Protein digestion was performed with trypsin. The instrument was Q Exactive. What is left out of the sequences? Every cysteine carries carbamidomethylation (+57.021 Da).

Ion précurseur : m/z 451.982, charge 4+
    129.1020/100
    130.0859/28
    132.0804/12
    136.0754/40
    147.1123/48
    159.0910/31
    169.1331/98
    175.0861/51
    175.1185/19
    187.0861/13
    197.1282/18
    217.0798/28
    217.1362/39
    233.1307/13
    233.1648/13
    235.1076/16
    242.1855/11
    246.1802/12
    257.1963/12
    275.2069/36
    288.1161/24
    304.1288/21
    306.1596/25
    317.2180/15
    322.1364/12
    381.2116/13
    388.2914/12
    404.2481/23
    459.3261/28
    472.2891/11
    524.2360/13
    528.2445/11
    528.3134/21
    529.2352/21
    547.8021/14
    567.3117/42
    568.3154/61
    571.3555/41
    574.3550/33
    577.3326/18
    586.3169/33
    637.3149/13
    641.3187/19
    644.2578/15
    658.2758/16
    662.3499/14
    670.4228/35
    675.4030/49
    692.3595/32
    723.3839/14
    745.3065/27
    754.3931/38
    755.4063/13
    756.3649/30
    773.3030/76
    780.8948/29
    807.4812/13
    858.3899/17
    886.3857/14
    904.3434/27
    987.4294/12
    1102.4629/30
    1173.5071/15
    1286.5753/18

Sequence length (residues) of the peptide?
Peptide length = 15 residues.

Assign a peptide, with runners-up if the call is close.
LMDENREEITDALKK 0.99

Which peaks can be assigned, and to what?
129.10: y1-18, 130.09: y1-17, 147.11: y1, 217.14: a2, 257.20: y2-18, 275.21: y2, 388.29: y3, 459.33: y4, 574.36: y5, 675.40: y6, 723.38: y12^2, 780.89: y13^2

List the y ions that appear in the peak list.
y1, y2, y3, y4, y5, y6, y12 and y13.

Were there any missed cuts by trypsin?
2 missed, following R6 and K14.